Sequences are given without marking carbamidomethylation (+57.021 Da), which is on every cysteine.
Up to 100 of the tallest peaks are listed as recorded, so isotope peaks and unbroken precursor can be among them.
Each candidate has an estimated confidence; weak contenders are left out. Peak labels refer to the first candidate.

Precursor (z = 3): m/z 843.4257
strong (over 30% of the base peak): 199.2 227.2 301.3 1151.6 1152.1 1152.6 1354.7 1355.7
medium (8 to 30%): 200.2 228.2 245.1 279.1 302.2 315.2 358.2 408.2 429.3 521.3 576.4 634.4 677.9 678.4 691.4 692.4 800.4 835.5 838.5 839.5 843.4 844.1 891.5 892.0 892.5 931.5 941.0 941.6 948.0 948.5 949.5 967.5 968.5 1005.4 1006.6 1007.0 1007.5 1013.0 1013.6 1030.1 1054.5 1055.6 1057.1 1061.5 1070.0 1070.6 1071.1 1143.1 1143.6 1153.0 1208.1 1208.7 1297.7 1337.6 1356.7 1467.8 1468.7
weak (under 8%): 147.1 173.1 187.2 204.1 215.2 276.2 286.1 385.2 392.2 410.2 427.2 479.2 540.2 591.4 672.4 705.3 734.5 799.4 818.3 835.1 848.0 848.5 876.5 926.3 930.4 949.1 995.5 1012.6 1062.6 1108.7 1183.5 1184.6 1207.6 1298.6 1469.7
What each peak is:
  147.1 y1 +K
  204.1 y2 +G
  301.3 y3 +P
  429.3 y4 +K
  215.2 y4 2+
  576.4 y5 +F
  691.4 y6 +D
  838.5 y7 +F
  967.5 y8 +E
  1054.5 y9 +S
  1183.5 y10 +E
  1297.7 y11 +N
  1354.7 y12 +G
  677.9 y12 2+
  1467.8 y13 +L
  734.5 y13 2+
  848.0 y15 2+ +NL
  891.5 y16 2+ +S
  948.0 y17 2+ +L
  1012.6 y18 2+ +E
  1070.0 y19 2+ +D
  1151.6 y20 2+ +Y
  1208.1 y21 2+ +L
  227.2 b2 +IL
  634.4 b5 +YDE
  948.5 b8 +LSN
  187.2 y2-NH3
  1337.6 y12-NH3
  930.4 b8-H2O
  931.5 b8-NH3
  199.2 a2
  839.5 y7 iso1
  968.5 y8 iso1
  1055.6 y9 iso1
  1298.6 y11 iso1
  1355.7 y12 iso1
  1468.7 y13 iso1
ID: ILYDELSNLLGNESEFDFKPGK - confident
Elemental formula: C115H174N26O38
Precursor error: +2.8 ppm
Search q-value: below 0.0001
Protein: Signal recognition particle 54 kDa protein (srp54, A9A214)
Protein's organism: Nitrosopumilus maritimus
Observed mass: 2527.255 Da
Residues the ladder does not order: none

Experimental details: Sampled organism(s): Nitrosopumilus maritimus SCM1. Sample details: strain: SCM1; material: whole cells; medium: trace metal clean medium with 1 mM ammonia. The peptides come from proteins digested with trypsin. Spectrometer: Orbitrap Fusion. Low-resolution MS/MS; allow 0.5 m/z on fragment masses.